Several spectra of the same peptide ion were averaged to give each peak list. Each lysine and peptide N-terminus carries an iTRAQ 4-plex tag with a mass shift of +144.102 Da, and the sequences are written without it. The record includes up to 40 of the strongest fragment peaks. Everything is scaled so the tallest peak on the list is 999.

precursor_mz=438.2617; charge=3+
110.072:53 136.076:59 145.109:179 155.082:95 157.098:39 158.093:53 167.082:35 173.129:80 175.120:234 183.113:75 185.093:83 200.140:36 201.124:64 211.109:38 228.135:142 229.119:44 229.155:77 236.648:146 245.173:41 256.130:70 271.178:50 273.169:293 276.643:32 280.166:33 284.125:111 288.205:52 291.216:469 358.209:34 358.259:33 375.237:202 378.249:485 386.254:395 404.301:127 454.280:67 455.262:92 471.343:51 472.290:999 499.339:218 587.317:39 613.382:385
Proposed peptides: {"QLLNLDPSIR": 0.99}
Modified residues: only the fixed ones
Elemental formula: C55[13C]3H101N16[15N]O17
Matched peaks: 145.109 intact tag, 157.098 internal PS-28, 158.093 y1-17, 167.082 internal PS-18, 173.129 internal SI-28, 175.120 y1, 183.113 internal SI-18, 185.093 internal PS, 201.124 internal SI, 228.135 y4-17^2, 229.119 internal LD, 236.648 y4^2, 245.173 a1, 271.178 y2-17, 273.169 b1, 288.205 y2, 358.209 y3-17, 358.259 a2, 375.237 y3, 386.254 b2, 454.280 y4-18, 455.262 y4-17, 471.343 a3, 472.290 y4, 499.339 b3, 587.317 y5, 613.382 b4

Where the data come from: The sample comes from Plasmodium falciparum. Fragmented by HCD.